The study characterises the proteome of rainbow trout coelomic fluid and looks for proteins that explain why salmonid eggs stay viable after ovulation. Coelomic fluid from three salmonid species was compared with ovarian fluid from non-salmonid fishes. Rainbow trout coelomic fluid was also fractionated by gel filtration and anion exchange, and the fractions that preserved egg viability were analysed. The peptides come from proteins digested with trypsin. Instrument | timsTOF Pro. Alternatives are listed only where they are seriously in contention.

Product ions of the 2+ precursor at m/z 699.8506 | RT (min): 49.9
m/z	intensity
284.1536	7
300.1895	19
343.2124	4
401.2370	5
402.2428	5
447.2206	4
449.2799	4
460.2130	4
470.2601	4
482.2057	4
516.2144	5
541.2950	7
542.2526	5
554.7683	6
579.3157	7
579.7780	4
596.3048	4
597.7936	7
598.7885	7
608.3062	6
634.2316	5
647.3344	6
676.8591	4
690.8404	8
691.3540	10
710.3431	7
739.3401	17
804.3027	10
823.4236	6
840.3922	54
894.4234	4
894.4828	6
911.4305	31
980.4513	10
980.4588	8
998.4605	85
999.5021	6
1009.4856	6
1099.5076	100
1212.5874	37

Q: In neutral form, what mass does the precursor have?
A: 1397.687 Da. Working: subtract the proton mass 1.00728 from the m/z, then multiply by 2.

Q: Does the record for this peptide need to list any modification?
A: Yes. To report: carbamidomethylation on C8.

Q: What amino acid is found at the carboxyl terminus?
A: Lysine (K)

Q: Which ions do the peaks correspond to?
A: 1099.5076 y10 | 998.4605 y9 | 840.3922 y7 | 1212.5874 y11 | 911.4305 y8 | 300.1895 b3 | 739.3401 y6 | 980.4513 y9-H2O | 690.8404 precursor-H2O^2 | 579.3157 y5 | 541.2950 b6-H2O | 597.7936 y11-H2O^2 | 647.3344 y12-H2O^2 | 401.2370 b4 | 470.2601 b5-H2O

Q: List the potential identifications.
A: SVLTSATC[Carbamidomethyl]MSTLK (near certain, 99%)

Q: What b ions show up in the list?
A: b3 and b4.

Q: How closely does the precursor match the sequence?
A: The calculated m/z comes out at 699.8520, for an error of -2.0 ppm.

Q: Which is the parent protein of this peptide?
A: LOW QUALITY PROTEIN: vitamin K-dependent protein Z-like (LOC109064624, A0A9Q9XTH6, Cyprinus carpio), residues 189 to 201.